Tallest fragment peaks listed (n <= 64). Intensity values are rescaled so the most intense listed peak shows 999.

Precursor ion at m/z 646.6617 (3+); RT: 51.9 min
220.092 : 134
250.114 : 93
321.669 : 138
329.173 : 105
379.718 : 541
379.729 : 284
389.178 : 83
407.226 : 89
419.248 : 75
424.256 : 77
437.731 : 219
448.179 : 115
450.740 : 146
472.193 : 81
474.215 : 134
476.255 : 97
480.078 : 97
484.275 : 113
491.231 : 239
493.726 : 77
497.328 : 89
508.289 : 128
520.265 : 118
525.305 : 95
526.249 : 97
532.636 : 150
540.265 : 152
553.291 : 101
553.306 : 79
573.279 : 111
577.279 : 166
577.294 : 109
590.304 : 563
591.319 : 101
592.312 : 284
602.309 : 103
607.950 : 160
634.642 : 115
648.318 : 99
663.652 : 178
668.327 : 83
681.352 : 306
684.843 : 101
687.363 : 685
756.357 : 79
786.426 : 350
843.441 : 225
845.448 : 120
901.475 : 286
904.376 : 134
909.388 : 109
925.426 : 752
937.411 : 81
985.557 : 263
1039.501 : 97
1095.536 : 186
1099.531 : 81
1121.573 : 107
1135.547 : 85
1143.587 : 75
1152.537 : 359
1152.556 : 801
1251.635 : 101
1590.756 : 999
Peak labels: 553.291 y5+, 681.352 y6+ +Q, 925.426 y8+ +ED, 1095.536 y10+ +GL, 1152.556 y11+ +G, 1251.635 y12+ +V, 419.248 b3+ +VYR, 476.255 b4+ +G, 590.304 b5+ +N, 687.363 b6+ +P, 786.426 b7+ +V, 843.441 b8+ +G, 450.740 b9++ +G, 1135.547 y11-NH3+, 573.279 b5-NH3+, 684.843 b13-NH3++, 424.256 int. PVGGL
Candidate sequences: {"VYRGNPVGGLEDQFGTTK": "99%"}
Modified residues: none
Calculated monoisotopic mass: 1936.9643 Da
Explained intensity: 38%
From protein: RagB/SusD domain protein (Fjoh_2044, A5FI96)
Protein positions: 313-330
Species: Flavobacterium johnsoniae
Residues the ladder does not order: V1-R3, E11-D12, F14-K18

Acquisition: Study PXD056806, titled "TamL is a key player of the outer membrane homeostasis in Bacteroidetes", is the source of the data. The sample derives from Flavobacterium johnsoniae. Sample details: medium: CYE medium. Proteins were proteolysed with trypsin. The instrument in this experiment was timsTOF Pro.